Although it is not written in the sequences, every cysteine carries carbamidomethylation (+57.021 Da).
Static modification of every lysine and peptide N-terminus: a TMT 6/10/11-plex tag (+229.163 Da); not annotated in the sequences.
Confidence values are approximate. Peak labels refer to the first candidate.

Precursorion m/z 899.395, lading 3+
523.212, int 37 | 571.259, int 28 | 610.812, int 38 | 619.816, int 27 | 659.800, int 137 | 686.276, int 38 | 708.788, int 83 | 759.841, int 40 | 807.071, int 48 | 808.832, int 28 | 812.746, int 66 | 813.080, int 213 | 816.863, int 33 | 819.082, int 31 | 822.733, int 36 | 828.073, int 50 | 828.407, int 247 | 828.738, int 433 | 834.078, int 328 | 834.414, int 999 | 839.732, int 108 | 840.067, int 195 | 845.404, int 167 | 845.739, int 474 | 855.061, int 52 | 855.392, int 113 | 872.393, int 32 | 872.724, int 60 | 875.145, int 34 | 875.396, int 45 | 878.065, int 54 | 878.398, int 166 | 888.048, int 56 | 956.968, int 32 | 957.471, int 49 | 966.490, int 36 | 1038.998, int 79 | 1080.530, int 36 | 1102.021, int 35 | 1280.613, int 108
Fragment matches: b3-H3PO4 = 523.212 | b5^2 = 571.259 | b7-H3PO4^2 = 659.800 | b4-H3PO4 = 686.276 | b7^2 = 708.788 | b9-H3PO4^2 = 759.841 | b9^2 = 808.832 | b10-H3PO4^2 = 816.863 | parent-CH4SO^3 = 878.065 | parent-CH4SO^3 M+1 = 878.398 | y12^2 = 956.968 | y12^2 M+1 = 957.471 | y6 = 966.490 | y7 = 1080.530 | y9 = 1280.613
What it could be:
#1 S[+79.9663]GS[+79.9663]YKCDAENNNTNM[+15.9949]K (0.90)
Modified residues: phosphorylation on S1, phosphorylation on S3 and oxidation on M15
Chemical formula: C95[13C]12H175N26[15N]3O43P2S2
Explained intensity: 19%
Backbone bonds with an ion: 5 of 15
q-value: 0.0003
Stretches of unproven order: S1-Y4, C6-D7, A8-E9, N11-K16

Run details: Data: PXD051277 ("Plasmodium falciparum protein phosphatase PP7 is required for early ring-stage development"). The sample analysed here came from Plasmodium falciparum 3D7. The sample: strain: 3D7 DiCre PP7-HA:loxP; material: schizonts (saponin-lysed parasite pellet); medium: RPMI 1640 with Albumax II in human erythrocytes; extract: SMOAC phosphopeptide enrichment, basic reversed-phase fractionation; tmt channels: vehicle (DMSO) vs rapamycin-induced PP7 disruption, 5 each; fraction: fraction 4. The digest was prepared with trypsin. Measured on Orbitrap Eclipse (CID).